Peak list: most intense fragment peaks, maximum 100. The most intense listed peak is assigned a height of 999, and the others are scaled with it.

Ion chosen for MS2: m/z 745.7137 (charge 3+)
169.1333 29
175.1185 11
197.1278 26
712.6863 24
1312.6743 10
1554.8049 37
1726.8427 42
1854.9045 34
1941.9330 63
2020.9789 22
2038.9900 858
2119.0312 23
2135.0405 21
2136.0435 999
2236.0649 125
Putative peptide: VPPSQGDLEYQMSTTARAKR
Estimated confidence: 0.90
Also possible: n/a
Modifications: none | Monoisotopic mass: 2234.1114 Da | Precursor mass error: +3.5 ppm | Explained intensity: 94% | Bond coverage: 8 of 19 | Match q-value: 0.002 | Source protein: Junction plakoglobin (JUP, P14923) | Stretches of unproven order: G6-D7, L8-E9, Y10-K19
Peak labels:
| m/z | ion |
|---|---|
| 169.1333 | a(2) |
| 175.1185 | y(1) |
| 197.1278 | b(2) |
| 712.6863 | y(19)+++ |
| 1312.6743 | y(11) |
| 1554.8049 | y(13) |
| 1726.8427 | y(15) |
| 1854.9045 | y(16) |
| 1941.9330 | y(17) |
| 2020.9789 | y(18)-H2O |
| 2038.9900 | y(18) |
| 2119.0312 | y(19)-NH3 |
| 2136.0435 | y(19) |

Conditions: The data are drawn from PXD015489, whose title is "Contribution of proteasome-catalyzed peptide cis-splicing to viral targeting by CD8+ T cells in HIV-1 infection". This one is from Homo sapiens. Experimental condition: strain: C8166; material: T cell line cells; treatment: HIV-1 IIIB infection; extract: HLA class I-bound peptides (W6/32 immunoprecipitation). Peptides analyzed as is, no protease digest. Spectra were acquired on Orbitrap Fusion Lumos.